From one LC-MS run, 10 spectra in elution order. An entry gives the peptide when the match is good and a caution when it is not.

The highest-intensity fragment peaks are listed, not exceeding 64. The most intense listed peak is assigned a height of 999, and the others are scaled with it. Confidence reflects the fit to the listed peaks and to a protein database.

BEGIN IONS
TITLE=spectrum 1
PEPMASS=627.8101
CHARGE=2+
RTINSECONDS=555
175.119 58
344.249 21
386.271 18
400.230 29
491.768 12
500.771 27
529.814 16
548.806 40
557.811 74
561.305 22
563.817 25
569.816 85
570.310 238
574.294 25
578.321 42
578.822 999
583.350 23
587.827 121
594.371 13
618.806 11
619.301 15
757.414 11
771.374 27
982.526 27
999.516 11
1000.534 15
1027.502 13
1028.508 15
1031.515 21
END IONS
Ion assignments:
ion	m/z
y1 +R	175.119
y3 +PQ	400.230
y5 +SS	574.294
b1 +(tmt)-R	386.271
y8-H3PO4	771.374
b4-H3PO4	583.350
b6-H3PO4	757.414
b8-H3PO4	982.526
b8-H3PO4²⁺	491.768
precursor-H3PO4²⁺	578.822
precursor-H2O²⁺	618.806
precursor-NH3²⁺	619.301
Leading candidate: (tmt)-RGAS(ph)SSPQR
Certainty: 90%
Runners-up: (tmt)-RGASSS(ph)PQR 5%
The doubt is over which residue is modified.
Calculated mass: 1253.6081 Da

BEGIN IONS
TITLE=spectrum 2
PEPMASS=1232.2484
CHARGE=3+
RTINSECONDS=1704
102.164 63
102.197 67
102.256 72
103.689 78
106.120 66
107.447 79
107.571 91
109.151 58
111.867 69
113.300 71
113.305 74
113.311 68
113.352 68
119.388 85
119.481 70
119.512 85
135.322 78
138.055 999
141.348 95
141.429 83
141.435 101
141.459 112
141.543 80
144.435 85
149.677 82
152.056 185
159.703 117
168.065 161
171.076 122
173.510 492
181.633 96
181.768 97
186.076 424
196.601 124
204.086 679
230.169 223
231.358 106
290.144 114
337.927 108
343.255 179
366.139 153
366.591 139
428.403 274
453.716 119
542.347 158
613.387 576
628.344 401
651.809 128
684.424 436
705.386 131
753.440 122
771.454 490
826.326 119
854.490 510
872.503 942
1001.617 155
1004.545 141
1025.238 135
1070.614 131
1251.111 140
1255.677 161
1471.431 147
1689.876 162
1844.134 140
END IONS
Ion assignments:
ion	m/z
b1 +(tmt)-I	343.255
b3 +QA	542.347
b4 +A	613.387
b5 +A	684.424
b6 +S	771.454
b7 +T	872.503
b9 +PT	1070.614
b11 +NA	1255.677
b6-H2O	753.440
b7-H2O	854.490
intact tag	230.169
Leading candidate: (tmt)-IQAAASTPTNATAASDANTGDRGQTNNAASASASNST
Certainty: 60%

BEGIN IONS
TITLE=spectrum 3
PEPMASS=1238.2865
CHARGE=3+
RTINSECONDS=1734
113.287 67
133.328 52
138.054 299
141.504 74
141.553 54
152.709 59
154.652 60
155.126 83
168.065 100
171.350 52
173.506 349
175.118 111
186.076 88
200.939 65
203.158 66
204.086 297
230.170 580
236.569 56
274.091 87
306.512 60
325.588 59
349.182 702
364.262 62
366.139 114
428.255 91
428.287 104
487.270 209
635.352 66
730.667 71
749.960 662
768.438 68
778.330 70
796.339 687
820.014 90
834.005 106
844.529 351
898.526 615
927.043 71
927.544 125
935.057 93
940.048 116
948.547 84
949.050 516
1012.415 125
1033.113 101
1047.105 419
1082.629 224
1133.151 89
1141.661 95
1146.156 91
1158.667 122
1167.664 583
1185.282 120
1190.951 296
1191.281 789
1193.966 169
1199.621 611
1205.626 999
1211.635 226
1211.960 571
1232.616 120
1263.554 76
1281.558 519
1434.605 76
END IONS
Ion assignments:
ion	m/z
y1 +R	175.118
y3 +SS	349.182
y8	796.339
y10 +TD	1012.415
y13 +PTA	1281.558
b2 +(tmt)-QE	487.270
b3 +K(tmt)	844.529
b6 +PAE	1141.661
b7²⁺ +K(tmt)	749.960
b9²⁺ +PA	834.005
b10²⁺ +E	898.526
b11²⁺ +T	949.050
b13²⁺ +PV	1047.105
b14²⁺ +A	1082.629
b15²⁺ +T	1133.151
y8-H2O	778.330
b11-H2O²⁺	940.048
b16-H3PO4²⁺	1167.664
precursor-H3PO4³⁺	1205.626
precursor-NH3³⁺	1232.616
intact tag	230.170
Leading candidate: (tmt)-QEK(tmt)PAEK(tmt)PAETPVATS(ph)PTATDSTSGDSSR
Certainty: 98%
Calculated mass: 3711.8449 Da

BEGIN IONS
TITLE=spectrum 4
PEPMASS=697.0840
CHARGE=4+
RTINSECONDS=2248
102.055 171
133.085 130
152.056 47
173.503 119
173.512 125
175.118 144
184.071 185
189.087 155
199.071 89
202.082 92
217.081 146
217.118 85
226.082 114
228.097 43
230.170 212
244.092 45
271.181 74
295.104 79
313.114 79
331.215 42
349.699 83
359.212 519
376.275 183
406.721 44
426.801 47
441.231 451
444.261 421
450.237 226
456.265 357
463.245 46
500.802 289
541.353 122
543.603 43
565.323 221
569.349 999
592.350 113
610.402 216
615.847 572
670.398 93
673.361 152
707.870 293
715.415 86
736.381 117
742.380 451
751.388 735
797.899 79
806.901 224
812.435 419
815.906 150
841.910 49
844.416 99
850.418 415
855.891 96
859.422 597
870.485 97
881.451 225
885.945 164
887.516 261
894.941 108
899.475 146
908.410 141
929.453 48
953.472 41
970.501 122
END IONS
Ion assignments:
ion	m/z
y1 +R	175.118
y3²⁺ +K(tmt)E	331.215
y5 +PE	887.516
y5²⁺	444.261
y6²⁺ +L	500.802
y7²⁺ +E	565.323
y8²⁺ +T	615.847
y9²⁺ +D	673.361
y13²⁺	908.410
b1 +(tmt)-E	359.212
b2 +P	456.265
b3 +L	569.349
b5 +EN	812.435
b7 +SA	970.501
y5-NH3	870.485
y10-H3PO4²⁺	707.870
y11-H3PO4²⁺	751.388
y12-H3PO4²⁺	815.906
y12-H2O²⁺	855.891
y13-H3PO4²⁺	859.422
y14-H3PO4²⁺	894.941
b6-H2O	881.451
b7-NH3	953.472
a3	541.353
internal NS-H2O	184.071
internal SE-CO	189.087
internal SE-H2O	199.071
internal NS	202.082
internal SE	217.081
internal EN-H2O	226.082
internal EN	244.092
internal TELP	441.231
imm(E)	102.055
intact tag	230.170
Leading candidate: (tmt)-EPLENSASESS(ph)DTELPEK(tmt)ER
Certainty: 90%
Runners-up: (tmt)-EPLENSASES(ph)SDTELPEK(tmt)ER 10%
The doubt is over which residue is modified.
Calculated mass: 2784.3108 Da

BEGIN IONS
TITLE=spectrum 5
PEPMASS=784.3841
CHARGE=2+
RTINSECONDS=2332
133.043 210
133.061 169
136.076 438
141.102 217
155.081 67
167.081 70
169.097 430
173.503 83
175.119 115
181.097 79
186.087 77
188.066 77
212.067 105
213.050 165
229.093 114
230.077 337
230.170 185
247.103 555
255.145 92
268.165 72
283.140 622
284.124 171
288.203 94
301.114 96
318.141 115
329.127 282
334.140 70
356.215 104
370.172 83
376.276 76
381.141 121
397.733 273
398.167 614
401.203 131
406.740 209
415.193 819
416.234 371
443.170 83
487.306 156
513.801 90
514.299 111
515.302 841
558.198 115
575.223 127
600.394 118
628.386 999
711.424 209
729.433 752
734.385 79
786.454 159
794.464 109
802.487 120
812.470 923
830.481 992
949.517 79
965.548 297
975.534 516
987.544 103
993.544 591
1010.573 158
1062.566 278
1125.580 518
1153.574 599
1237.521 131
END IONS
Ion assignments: nothing assigned
Leading candidate: not identified

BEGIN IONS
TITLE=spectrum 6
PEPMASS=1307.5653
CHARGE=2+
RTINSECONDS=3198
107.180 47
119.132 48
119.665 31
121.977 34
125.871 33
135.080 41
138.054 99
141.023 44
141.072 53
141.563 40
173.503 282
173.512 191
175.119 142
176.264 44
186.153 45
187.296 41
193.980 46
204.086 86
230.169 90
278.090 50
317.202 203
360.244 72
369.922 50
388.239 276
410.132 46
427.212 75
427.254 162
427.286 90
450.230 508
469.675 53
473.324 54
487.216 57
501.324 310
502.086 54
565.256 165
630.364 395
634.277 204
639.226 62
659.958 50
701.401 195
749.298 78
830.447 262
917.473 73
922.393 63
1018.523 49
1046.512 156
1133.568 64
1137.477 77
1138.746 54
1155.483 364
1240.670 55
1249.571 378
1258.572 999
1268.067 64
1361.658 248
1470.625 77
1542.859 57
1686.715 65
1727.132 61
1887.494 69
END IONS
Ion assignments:
ion	m/z
y1 +R	175.119
y4 +STS	450.230
y5 +D	565.256
b1 +(tmt)-S	317.202
b2 +A	388.239
b3 +L	501.324
b4 +E	630.364
b5 +A	701.401
b6 +E	830.447
b7 +S	917.473
b8 +E	1046.512
b11 +SLD	1361.658
y6-H3PO4	634.277
y7-H3PO4	749.298
y11-H3PO4	1155.483
y14-H3PO4	1470.625
y16-H3PO4	1686.715
a2	360.244
a3	473.324
a8	1018.523
precursor-H3PO4²⁺	1258.572
intact tag	230.169
Leading candidate: (tmt)-SALEAESESLDSFTADS(ph)DSTSR
Certainty: 99%
Calculated mass: 2613.1170 Da

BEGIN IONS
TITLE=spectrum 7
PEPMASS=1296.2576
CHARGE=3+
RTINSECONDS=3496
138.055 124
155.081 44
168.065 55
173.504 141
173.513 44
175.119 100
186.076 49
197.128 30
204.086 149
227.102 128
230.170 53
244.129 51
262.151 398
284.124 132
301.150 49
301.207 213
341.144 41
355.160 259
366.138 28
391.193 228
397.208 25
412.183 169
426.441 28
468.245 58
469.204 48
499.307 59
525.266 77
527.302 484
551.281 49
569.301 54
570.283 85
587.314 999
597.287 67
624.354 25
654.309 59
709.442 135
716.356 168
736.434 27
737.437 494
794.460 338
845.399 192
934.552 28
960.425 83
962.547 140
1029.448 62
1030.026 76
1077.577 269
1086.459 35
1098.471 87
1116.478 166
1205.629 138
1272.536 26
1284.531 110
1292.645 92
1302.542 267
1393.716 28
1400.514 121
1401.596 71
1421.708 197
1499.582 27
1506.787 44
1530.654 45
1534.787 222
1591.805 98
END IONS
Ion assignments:
ion	m/z
y1 +R	175.119
y2 +S	262.151
y3 +E	391.193
y5 +PV	587.314
y6 +E	716.356
y7 +E	845.399
y8 +D	960.425
y12	1400.514
y13 +V	1499.582
b1 +(tmt)-A	301.207
b3 +PE	527.302
b4 +P	624.354
b5 +L	737.437
b6 +G	794.460
b8 +PA	962.547
b9 +D	1077.577
b10 +Q	1205.629
b12 +SE	1421.708
b13 +L	1534.787
b14 +G	1591.805
y5-H2O	569.301
y5-NH3	570.283
y9-H3PO4	1029.448
y10-H3PO4	1116.478
y12-H3PO4	1302.542
y14-H3PO4	1530.654
a3	499.307
a5	709.442
a8	934.552
a12	1393.716
internal GP	155.081
internal PV	197.128
internal PE	227.102
internal PAD	284.124
internal GPAD	341.144
internal PEQ	355.160
internal EPLG	397.208
internal PADQ	412.183
internal PEQL	468.245
internal PLGPAD	551.281
internal PEQLE	597.287
intact tag	230.170
Leading candidate: (tmt)-APEPLGPADQSELGPEQLEAEVGESS(ph)DEEPVESR
Certainty: 90%
Runners-up: (tmt)-APEPLGPADQSELGPEQLEAEVGES(ph)SDEEPVESR 10%
The doubt is over which residue is modified.
Calculated mass: 3885.7520 Da

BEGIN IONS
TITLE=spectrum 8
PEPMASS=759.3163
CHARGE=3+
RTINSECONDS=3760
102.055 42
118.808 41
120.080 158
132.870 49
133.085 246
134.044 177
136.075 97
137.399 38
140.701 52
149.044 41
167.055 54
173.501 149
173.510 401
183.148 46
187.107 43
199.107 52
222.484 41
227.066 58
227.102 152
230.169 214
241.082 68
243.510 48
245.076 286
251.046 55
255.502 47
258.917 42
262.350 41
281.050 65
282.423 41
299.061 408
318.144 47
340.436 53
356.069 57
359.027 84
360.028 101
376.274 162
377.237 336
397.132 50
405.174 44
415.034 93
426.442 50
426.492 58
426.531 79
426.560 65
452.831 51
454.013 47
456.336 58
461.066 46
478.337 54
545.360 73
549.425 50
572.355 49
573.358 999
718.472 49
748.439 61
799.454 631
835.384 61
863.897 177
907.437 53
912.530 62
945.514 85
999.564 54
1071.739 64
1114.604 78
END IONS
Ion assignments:
ion	m/z
y1 +D	134.044
b1 +(tmt)-F	377.237
b3 +PV	573.358
b5 +PE	799.454
b6 +L	912.530
b7 +S	999.564
b8 +D	1114.604
y2-H2O	245.076
a3	545.360
imm(E)	102.055
imm(F)	120.080
intact tag	230.169
Leading candidate: (tmt)-FPVPELSDQEGDSSS(ph)EED
Certainty: 30%
Runners-up: (tmt)-FPVPELSDQEGDSS(ph)SEED 30%; (tmt)-FPVPELSDQEGDS(ph)SSEED 30%
The doubt is over which residue is modified.

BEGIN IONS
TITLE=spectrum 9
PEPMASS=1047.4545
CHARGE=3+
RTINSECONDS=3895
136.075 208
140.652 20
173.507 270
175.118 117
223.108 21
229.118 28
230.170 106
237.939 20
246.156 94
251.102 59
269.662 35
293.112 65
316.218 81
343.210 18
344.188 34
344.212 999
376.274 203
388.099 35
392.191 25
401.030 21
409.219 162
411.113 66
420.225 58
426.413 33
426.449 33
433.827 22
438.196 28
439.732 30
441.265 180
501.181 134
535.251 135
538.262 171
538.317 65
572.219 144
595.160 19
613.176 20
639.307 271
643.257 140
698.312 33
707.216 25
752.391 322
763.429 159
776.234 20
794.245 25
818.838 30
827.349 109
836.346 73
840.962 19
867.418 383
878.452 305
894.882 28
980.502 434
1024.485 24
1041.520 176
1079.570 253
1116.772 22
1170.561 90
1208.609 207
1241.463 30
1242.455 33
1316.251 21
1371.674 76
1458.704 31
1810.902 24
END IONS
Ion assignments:
ion	m/z
y1 +R	175.118
y2 +A	246.156
y3 +Y	409.219
y4 +E	538.262
y5 +T	639.307
y6 +L	752.391
y7 +D	867.418
y8 +L	980.502
y9 +V	1079.570
y10 +E	1208.609
y11 +Y	1371.674
y12 +S	1458.704
b1 +(tmt)-N	344.212
b2 +P	441.265
b3 +P	538.317
b5 +PQ	763.429
b6 +D	878.452
b7 +Y	1041.520
b8 +E	1170.561
y3-NH3	392.191
b7-NH3	1024.485
a1	316.218
internal SY-CO	223.108
internal EV	229.118
internal SY	251.102
internal YE	293.112
internal PPPQ	420.225
internal PPQD	438.196
internal PPPQD	535.251
internal PPPQDY	698.312
imm(Y)	136.075
intact tag	230.170
Leading candidate: (tmt)-NPPPQDYES(ph)DDDSYEVLDLTEYAR
Certainty: 85%
Runners-up: (tmt)-NPPPQDYESDDDS(ph)YEVLDLTEYAR 15%
The doubt is over which residue is modified.
Calculated mass: 3139.3386 Da

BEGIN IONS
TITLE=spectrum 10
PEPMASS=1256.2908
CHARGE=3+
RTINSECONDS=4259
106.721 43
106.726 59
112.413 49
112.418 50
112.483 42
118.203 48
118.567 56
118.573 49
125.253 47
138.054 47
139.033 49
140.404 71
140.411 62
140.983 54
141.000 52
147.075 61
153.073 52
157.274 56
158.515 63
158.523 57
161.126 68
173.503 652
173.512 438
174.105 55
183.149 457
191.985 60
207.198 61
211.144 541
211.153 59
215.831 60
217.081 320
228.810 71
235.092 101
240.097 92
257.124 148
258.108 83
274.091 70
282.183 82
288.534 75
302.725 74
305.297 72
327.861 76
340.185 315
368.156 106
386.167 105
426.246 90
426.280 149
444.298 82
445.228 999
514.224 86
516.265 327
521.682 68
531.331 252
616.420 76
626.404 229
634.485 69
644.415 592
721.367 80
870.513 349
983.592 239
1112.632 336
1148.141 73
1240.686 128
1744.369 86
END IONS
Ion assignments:
ion	m/z
y2 +ES	235.092
y4 +PL	445.228
y5 +A	516.265
b2 +(tmt)-TL	444.298
b3 +S	531.331
b4 +L	644.415
b6 +PE	870.513
b7 +L	983.592
b8 +E	1112.632
b9 +Q	1240.686
y2-H2O	217.081
b4-H2O	626.404
a4	616.420
internal LP-CO	183.149
internal LP	211.144
internal EQ-H2O	240.097
internal QQ	257.124
internal EQ	258.108
internal LPE	340.185
internal EQQ-H2O	368.156
internal EQQ	386.167
internal EQQQ	514.224
Leading candidate: (tmt)-TLSLPELEQQQEQQQEQQQEQVQMLAPLES
Certainty: 90%
Calculated mass: 3765.8570 Da

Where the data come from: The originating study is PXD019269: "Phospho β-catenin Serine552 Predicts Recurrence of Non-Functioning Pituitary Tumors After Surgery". The sample comes from Homo sapiens. Phosphoproteomic comparison of non-functioning pituitary neuroendocrine tumours grouped as non-invasive/non-recurrent, invasive and recurrent, aiming to find phosphorylation markers of recurrence after surgery. Tumour lysates were pooled per subgroup, TMT 4-plex labelled, combined, fractionated into 12 fractions and each fraction run in duplicate. The sample: material: pituitary tumour tissue; clinical group: non-functioning pituitary tumour; extract: TiO2 phosphopeptide enrichment; tmt channels: non-invasive/non-recurrent (126), invasive (127, 129), recurrent (130); fraction: bRPLC fraction 2. Digestion was done with trypsin. The measurements used LTQ Orbitrap as the mass spectrometer and HCD for fragmentation.